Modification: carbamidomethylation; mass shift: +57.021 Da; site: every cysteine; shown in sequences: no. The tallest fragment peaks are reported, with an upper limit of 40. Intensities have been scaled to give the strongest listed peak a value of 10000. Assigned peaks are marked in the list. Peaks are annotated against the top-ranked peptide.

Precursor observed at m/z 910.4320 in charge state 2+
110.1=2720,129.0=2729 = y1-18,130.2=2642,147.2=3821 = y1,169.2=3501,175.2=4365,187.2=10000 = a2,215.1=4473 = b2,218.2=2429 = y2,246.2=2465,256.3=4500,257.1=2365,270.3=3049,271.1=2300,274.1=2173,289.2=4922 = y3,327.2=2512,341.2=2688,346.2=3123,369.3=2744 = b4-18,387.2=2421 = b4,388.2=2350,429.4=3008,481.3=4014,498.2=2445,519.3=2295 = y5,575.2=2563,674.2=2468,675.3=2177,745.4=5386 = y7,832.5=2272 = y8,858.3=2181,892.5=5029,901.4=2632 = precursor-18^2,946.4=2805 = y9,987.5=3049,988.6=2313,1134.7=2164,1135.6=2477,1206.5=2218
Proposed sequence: TIDGLENMNSPEMVAAK (0.99)
Chemical formula: C75H126N20O28S2; Monoisotopic mass: 1818.8492 Da; Mass error: +0.1 ppm; Share of listed intensity explained: 39%; Cleavages seen: 9 of 16; Residues the ladder does not order: T1-I2, D3-G4, L5-M8, P11-E12, M13-V14

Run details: The sample was sourced from Salmonella phage SPN3US. Sample details: material: cells; medium: M9CA medium with glucose. Proteolysis was carried out with trypsin. The instrument in this experiment was Orbitrap Fusion Lumos. Fragment masses are of low resolution, good to about 0.5 m/z.